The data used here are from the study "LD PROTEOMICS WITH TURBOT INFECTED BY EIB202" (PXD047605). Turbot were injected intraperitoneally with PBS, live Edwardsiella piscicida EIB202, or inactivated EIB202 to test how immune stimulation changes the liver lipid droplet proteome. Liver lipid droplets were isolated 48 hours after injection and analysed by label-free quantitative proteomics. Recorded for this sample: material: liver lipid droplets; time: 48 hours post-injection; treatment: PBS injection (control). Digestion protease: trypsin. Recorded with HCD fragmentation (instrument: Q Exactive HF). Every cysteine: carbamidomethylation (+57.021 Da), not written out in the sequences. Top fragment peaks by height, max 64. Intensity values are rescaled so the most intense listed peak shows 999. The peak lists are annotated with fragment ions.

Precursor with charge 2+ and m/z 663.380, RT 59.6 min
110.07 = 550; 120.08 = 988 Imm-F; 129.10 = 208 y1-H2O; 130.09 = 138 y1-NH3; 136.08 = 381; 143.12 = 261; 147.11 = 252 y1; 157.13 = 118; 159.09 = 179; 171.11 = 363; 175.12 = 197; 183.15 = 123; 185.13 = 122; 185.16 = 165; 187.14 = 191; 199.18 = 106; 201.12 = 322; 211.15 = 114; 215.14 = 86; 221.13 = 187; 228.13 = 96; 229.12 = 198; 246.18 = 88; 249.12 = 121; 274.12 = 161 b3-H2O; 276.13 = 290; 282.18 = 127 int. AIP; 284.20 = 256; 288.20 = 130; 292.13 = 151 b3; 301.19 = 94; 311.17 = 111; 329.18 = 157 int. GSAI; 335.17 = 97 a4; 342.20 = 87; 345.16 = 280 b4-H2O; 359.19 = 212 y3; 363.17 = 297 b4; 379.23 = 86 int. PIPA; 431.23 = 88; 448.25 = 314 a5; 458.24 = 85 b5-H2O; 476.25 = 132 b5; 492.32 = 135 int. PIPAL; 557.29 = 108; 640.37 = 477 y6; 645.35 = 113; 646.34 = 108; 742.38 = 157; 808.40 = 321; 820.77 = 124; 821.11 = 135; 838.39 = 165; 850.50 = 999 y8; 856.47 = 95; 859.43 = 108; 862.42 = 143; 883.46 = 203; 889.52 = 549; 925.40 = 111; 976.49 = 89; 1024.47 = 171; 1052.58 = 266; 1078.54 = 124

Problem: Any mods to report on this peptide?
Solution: No reportable modification.

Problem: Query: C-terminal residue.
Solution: Lysine (K).

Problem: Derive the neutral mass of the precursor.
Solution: A neutral mass of 1324.745 Da follows from (m/z − 1.00728) × 2.

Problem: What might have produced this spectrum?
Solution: FGSAIPIPALPDK, 0.99

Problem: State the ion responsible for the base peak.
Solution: Peak at m/z 850.50, assigned y8: the last 8 residues (PIPALPDK), charge 1+.

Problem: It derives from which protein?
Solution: Sorting nexin (snx9b, A0A8D3APB8), residues 336 to 348; the same sequence is also encoded elsewhere (other genes: 2).